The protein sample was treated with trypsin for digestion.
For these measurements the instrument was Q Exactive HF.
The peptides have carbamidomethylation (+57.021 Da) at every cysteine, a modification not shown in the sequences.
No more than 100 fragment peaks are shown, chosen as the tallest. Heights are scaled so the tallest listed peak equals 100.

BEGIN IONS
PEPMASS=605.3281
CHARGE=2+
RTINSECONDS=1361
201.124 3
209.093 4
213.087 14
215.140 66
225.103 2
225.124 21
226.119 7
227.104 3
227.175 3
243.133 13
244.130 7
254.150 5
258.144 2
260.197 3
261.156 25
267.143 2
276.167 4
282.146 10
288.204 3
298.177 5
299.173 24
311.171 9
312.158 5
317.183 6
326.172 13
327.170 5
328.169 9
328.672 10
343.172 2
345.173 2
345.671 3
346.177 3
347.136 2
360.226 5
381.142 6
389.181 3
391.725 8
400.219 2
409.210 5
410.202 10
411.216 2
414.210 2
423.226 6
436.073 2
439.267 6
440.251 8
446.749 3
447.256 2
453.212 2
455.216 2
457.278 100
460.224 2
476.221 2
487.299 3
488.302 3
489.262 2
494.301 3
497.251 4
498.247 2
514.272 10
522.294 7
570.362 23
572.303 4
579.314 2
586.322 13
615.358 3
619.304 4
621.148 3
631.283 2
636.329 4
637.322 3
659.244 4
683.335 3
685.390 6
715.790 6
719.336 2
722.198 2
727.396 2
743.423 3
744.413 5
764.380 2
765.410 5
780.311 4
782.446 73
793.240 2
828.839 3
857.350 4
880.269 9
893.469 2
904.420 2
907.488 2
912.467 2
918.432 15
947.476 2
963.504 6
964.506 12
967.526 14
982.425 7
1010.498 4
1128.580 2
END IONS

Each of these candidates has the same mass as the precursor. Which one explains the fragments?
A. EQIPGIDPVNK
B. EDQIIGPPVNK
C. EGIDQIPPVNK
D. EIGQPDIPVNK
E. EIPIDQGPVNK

D (EIGQPDIPVNK). Looking at matched b and y ions, we get 5 for A, 3 for B, 3 for C, 9 for D and 5 for E.

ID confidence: almost certain, 99%
Ions assigned:
| m/z | ion |
|---|---|
| 213.087 | internal PD |
| 215.140 | a2 |
| 225.124 | b2-18 |
| 226.119 | internal QP |
| 243.133 | b2 |
| 244.130 | y2-17 |
| 261.156 | y2 |
| 282.146 | b3-18 |
| 299.173 | internal IGQ |
| 311.171 | internal PVN |
| 326.172 | internal PDI |
| 360.226 | y3 |
| 391.725 | y7^2 |
| 410.202 | b4-18 |
| 423.226 | internal PDIP |
| 439.267 | y4-18 |
| 440.251 | y4-17 |
| 446.749 | y8-18^2 |
| 457.278 | y4 |
| 522.294 | internal PDIPV |
| 570.362 | y5 |
| 685.390 | y6 |
| 765.410 | y7-17 |
| 782.446 | y7 |
| 893.469 | y8-17 |
| 967.526 | y9 |